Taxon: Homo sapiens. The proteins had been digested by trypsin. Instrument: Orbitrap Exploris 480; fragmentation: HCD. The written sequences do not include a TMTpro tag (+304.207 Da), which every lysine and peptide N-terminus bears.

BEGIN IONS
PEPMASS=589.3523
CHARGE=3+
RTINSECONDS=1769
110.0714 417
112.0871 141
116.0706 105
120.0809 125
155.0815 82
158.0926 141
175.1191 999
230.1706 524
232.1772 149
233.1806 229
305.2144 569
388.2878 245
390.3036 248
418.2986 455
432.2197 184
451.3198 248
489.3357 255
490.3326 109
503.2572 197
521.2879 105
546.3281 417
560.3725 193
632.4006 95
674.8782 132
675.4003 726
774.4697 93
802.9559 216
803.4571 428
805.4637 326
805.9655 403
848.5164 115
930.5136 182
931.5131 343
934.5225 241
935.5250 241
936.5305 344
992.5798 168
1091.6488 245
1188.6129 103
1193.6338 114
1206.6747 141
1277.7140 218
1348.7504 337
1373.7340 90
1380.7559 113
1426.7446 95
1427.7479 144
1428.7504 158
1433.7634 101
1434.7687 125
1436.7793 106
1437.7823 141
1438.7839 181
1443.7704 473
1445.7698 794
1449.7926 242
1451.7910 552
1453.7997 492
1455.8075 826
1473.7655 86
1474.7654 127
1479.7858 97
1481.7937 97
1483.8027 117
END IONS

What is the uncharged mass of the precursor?
1765.035 Da, which is the difference m/z − 1.00728 multiplied by 3.

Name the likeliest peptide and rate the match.
LAADVGKAGAER 99%

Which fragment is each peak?
112.0871 immonium R-NH3
158.0926 y1-NH3
175.1191 y1
305.2144 tag ion
390.3036 a1
418.2986 b1
432.2197 y4
489.3357 b2
503.2572 y5
546.3281 y8++
560.3725 b3
632.4006 b7++
674.8782 y11++
675.4003 b4
774.4697 b5
992.5798 y7
1091.6488 y8
1206.6747 y9
1277.7140 y10
1348.7504 y11